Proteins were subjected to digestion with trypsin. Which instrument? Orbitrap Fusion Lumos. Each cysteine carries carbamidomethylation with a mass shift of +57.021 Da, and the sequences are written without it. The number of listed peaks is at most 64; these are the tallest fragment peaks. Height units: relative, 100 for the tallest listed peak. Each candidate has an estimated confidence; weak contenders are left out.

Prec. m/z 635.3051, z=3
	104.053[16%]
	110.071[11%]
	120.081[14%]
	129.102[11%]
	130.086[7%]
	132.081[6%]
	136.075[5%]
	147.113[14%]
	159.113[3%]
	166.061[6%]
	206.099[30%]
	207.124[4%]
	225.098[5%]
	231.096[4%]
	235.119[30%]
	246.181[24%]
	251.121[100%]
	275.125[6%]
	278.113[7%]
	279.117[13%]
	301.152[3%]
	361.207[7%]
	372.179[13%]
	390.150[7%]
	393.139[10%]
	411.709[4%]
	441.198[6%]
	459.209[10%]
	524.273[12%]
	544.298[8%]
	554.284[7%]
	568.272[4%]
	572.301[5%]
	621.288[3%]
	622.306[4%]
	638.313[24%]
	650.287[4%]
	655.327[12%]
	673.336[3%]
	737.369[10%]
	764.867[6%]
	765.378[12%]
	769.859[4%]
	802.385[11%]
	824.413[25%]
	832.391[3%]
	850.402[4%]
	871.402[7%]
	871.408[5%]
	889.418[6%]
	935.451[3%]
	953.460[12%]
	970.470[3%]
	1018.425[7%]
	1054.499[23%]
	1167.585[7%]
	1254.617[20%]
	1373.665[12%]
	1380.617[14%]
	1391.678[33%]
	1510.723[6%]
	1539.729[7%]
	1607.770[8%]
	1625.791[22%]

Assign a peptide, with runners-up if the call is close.
1) MFPHHSITESVNYDVK (99%)

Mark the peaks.
immonium M 104.053
immonium H 110.071
immonium F 120.081
y1-H2O+ 129.102
y1-NH3+ 130.086
immonium Y 136.075
y1+ 147.113
internal PH-CO 207.124
internal HS 225.098
internal TE 231.096
internal PH 235.119
y2+ 246.181
a2+ 251.121
internal HH 275.125
internal NY 278.113
b2+ 279.117
internal SVN 301.152
y3+ 361.207
internal PHH 372.179
internal NYD 393.139
internal PHHS 459.209
y4+ 524.273
y5-NH3+ 621.288
y5+ 638.313
b5+ 650.287
internal PHHSIT 673.336
y13++ 764.867
y7+ 824.413
b7-H2O+ 832.391
b7+ 850.402
y8-H2O+ 935.451
y8+ 953.460
y9+ 1054.499
y10+ 1167.585
y11+ 1254.617
y12-H2O+ 1373.665
y12+ 1391.678
y13-H2O+ 1510.723
y14-H2O+ 1607.770
y14+ 1625.791

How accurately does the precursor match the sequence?
Compared with the calculated m/z (635.3051), the error amounts to 0.0 ppm.

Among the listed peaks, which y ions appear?
y1, y2, y3, y4, y5, y7, y8, y9, y10, y11, y12, y13 and y14.

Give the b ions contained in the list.
b2, b5 and b7.

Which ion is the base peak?
m/z 251.121, ion a2+, the first 2 residues (MF), charge 1+, minus CO.